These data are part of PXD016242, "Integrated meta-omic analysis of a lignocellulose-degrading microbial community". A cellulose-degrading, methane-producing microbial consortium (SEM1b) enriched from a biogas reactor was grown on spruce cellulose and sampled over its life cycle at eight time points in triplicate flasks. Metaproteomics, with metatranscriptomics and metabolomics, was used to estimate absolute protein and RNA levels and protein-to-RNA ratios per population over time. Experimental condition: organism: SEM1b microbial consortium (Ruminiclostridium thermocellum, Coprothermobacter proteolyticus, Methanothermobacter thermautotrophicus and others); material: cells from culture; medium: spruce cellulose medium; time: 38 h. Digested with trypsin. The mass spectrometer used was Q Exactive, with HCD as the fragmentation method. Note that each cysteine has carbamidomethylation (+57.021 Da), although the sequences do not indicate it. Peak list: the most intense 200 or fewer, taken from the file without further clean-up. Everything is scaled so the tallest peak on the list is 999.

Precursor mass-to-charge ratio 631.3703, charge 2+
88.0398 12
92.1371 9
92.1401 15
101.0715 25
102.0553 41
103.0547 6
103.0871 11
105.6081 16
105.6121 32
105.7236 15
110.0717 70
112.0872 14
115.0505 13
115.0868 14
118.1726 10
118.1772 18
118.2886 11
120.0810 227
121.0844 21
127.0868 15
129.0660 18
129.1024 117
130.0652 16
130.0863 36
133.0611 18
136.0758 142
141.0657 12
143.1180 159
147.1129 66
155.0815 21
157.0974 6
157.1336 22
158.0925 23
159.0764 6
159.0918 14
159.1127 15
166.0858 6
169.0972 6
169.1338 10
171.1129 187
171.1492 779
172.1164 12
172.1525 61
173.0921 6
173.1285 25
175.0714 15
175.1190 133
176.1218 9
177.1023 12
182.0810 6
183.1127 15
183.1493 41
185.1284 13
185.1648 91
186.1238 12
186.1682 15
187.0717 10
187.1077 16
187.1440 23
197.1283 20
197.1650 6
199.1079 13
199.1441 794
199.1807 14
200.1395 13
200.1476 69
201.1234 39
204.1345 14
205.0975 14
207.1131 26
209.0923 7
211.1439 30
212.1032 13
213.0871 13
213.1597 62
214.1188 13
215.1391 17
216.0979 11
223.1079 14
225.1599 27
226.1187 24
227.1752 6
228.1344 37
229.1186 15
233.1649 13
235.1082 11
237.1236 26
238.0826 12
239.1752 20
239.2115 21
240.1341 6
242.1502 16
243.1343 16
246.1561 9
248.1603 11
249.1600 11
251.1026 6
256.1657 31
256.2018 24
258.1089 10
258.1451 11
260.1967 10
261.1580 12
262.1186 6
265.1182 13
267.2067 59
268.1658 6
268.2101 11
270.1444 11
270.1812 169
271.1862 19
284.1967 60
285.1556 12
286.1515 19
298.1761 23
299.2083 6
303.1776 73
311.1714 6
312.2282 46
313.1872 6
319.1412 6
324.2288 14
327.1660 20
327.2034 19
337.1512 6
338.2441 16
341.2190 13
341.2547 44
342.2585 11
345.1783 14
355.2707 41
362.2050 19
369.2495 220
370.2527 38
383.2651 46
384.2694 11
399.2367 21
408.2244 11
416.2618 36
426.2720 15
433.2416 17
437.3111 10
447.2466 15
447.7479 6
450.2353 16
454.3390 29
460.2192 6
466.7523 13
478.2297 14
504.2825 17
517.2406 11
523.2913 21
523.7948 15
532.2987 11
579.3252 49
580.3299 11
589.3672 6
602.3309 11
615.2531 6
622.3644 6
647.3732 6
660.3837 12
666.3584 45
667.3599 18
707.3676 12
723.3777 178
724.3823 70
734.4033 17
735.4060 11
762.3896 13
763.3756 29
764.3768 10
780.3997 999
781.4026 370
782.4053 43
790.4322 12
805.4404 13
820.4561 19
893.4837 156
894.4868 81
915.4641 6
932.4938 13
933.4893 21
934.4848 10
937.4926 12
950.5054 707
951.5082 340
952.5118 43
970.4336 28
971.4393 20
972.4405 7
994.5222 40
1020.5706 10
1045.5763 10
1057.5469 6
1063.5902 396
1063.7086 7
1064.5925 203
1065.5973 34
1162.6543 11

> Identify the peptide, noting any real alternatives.
VVIGIGGSYLGAR (prob. 0.99)

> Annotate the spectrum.
y8 = 780.3997 | b2 = 199.1441 | a2 = 171.1492 | y10 = 950.5054 | y11 = 1063.5902 | y8 isotope = 781.4026 | y10 isotope = 951.5082 | b4 = 369.2495 | y11 isotope = 1064.5925 | internal IG = 171.1129 | y7 = 723.3777 | internal VIG = 270.1812 | internal IG-CO = 143.1180 | y9 = 893.4837 | imm Y = 136.0758 | y1 = 175.1190 | internal VI-CO = 185.1648 | y9 isotope = 894.4868 | y3 = 303.1776 | y7 isotope = 724.3823 | b2 isotope = 200.1476 | internal VI = 213.1597 | a2 isotope = 172.1525 | internal IGI = 284.1967 | y5 = 579.3252 | internal VIGI = 383.2651 | b3 = 312.2282 | y6 = 666.3584 | a4 = 341.2547 | y8 2nd isotope = 782.4053 | y10 2nd isotope = 952.5118 | b4 isotope = 370.2527 | internal GIG = 228.1344 | y4 = 416.2618 | y11 2nd isotope = 1065.5973 | y8-NH3 = 763.3756 | internal GA-CO = 101.0715 | y1-NH3 = 158.0925 | y4-NH3 = 399.2367 | y11-H2O 2+ = 523.2913 | y3-NH3 = 286.1515 | internal VIG isotope = 271.1862 | y6 isotope = 667.3599 | internal GA = 129.0660 | internal LGA = 242.1502 | y11-H2O 2+ isotope = 523.7948 | internal VI-CO isotope = 186.1682 | y9 2+ = 447.2466 | imm R-NH3 = 112.0872 | internal SY-CO = 223.1079 | internal IGIG = 341.2190 | y10-H2O 2+ = 466.7523 | y8-H2O = 762.3896 | y10-H2O = 932.4938 | internal GG = 115.0505 | internal GIGG = 285.1556 | internal IG isotope = 172.1164 | y5 isotope = 580.3299 | internal VIGI isotope = 384.2694 | y11 2+ = 532.2987 | y12 = 1162.6543 | a4 isotope = 342.2585 | y8-NH3 isotope = 764.3768 | y11-H2O = 1045.5763 | y1 isotope = 176.1218 | y2 = 246.1561 | p-H2O 2+ = 622.3644 | y9 2+ isotope = 447.7479 | internal SY = 251.1026

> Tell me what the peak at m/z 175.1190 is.
The annotation at m/z 175.1190 is y1, which stands for the last residue (R), charge 1+.

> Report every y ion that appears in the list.
y1, y2, y3, y4, y5, y6, y7, y8, y9, y10, y11 and y12.